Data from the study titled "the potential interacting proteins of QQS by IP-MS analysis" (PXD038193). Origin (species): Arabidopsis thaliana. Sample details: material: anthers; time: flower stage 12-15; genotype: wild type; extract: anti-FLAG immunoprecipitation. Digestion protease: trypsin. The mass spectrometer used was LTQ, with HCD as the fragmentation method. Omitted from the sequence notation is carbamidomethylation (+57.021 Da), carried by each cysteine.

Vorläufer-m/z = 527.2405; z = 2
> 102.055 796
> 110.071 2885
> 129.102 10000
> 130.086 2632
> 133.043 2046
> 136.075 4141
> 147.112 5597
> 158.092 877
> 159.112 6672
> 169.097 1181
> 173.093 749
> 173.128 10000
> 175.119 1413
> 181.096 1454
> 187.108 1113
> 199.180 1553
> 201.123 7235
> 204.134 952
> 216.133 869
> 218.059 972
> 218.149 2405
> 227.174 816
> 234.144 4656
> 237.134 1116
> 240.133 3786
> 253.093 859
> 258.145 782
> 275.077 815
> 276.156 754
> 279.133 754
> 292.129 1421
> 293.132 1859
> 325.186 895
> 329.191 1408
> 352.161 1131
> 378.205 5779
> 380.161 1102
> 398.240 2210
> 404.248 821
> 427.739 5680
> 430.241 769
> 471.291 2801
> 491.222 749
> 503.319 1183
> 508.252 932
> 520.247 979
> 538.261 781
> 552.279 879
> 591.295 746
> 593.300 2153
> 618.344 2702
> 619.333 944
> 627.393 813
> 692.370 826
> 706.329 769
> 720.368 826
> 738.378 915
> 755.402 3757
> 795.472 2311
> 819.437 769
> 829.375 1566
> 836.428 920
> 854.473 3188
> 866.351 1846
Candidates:
1. CGGSVYTPGR	highly likely, 90%
PTMs: only the fixed ones; Formula: C43H68N14O15S; Error: -4.3 ppm; Bonds covered: 7 of 9; Precursor neutral mass: 1052.466 Da; Cleavage: one end was not made by the enzyme; Order not shown by the fragments: C1-G2, P8-G9
Peak assignments: 136.075 -> imm(Y), 593.300 -> y5, 133.043 -> a1, 175.119 -> y1, 329.191 -> y3, 218.059 -> b2, 836.428 -> y8, 158.092 -> y1-NH3, 692.370 -> y6, 275.077 -> b3, 430.241 -> y4